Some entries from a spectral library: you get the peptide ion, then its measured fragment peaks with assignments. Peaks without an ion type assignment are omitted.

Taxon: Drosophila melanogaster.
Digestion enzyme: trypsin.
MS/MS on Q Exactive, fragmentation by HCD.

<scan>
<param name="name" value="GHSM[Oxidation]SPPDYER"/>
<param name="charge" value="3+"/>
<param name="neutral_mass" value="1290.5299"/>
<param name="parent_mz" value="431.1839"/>
<mz_values>102.055 110.072 112.087 136.076 175.119 195.089 282.119 429.156 452.190 467.227 498.178 516.187 582.252 679.305</mz_values>
<intensity_values>0.06 0.27 0.05 0.15 0.33 0.31 0.16 0.07 0.07 0.51 0.26 0.38 0.29 1.00</intensity_values>
<label>"imm(E)" "imm(H)" "imm(R-NH3)" "imm(Y)" "y1" "b2" "b3" "b4" "b5-CH4SO" "y3" "b5-H2O" "b5" "y4" "y5"</label>
</scan>
Confidence: 99%